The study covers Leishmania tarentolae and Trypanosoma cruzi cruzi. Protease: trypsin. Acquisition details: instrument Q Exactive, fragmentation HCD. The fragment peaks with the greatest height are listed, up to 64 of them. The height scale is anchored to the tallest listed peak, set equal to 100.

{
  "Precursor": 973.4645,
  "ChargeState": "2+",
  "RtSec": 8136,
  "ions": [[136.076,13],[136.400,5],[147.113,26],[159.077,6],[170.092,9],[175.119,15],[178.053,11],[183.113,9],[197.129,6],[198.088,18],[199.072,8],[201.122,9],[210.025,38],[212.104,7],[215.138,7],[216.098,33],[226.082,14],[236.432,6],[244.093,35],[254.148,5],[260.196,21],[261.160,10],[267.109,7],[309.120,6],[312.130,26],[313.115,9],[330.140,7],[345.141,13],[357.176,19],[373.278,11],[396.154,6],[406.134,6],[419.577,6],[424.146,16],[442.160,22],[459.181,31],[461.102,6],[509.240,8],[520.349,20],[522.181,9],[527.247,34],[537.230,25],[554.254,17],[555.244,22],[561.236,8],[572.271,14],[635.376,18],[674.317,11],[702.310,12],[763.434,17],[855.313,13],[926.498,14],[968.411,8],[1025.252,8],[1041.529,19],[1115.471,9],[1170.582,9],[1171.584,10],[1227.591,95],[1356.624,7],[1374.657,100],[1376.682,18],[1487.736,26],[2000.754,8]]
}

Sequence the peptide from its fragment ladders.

Precursor m/z = 973.4645, charge = 2+, neutral mass = 1944.914 Da.

Beginning at water plus a proton (19.018), read the y ions from the C-terminus:
y1 147.113: +128.095 = K
y2 260.196: +113.083 = L/I
y3 373.278: +113.082 = L/I
y4 520.349: +147.071 = F
y5 635.376: +115.027 = D
y6 763.434: +128.058 = Q
y7 926.498: +163.064 = Y
y8 1041.529: +115.031 = D
y 1227.591: +186.062 = tentatively W, or A + D, or E + G, order unknown
y 1374.657: +147.066 = F
y 1487.736: +113.079 = L/I
Subtract the last y ion from the whole peptide (MH+): 458.19 = unidentified residues

b-ion ladder, read starting at the N-terminus, from a single proton (1.007):
b 216.098: +215.091 = tentatively N + T, or Q + S, order unknown
b 330.140: +114.042 = N
b 459.181: +129.041 = E
b 572.271: +113.090 = L/I

So far the sequence reads [215.091]NELF[186.062]DYQDFLLK, with masses in place of the unread parts. L is written for L/I.

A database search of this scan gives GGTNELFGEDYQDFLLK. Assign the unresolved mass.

GGT weighs 215.091, for the gap of 215.091.
GE weighs 186.064, for the gap of 186.062.
Total: 1944.911 Da calculated, 1944.914 Da from the precursor.

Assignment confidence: secure
Fragment annotation:
136.076	Imm-Y
147.113	y1
159.077	internal-GT
198.088	b3-H2O
216.098	b3
226.082	internal-NE-H2O
244.093	internal-NE
260.196	y2
261.160	internal-LF
312.130	b4-H2O
313.115	b4-NH3
330.140	b4
345.141	internal-TNE
357.176	internal-NEL
373.278	y3
442.160	b5-NH3
459.181	b5
520.349	y4
522.181	internal-DYQD
554.254	b6-H2O
555.244	b6-NH3
572.271	b6
635.376	y5
702.310	b7-NH3
763.434	y6
926.498	y7
1041.529	y8
1227.591	y10
1374.657	y11
1487.736	y12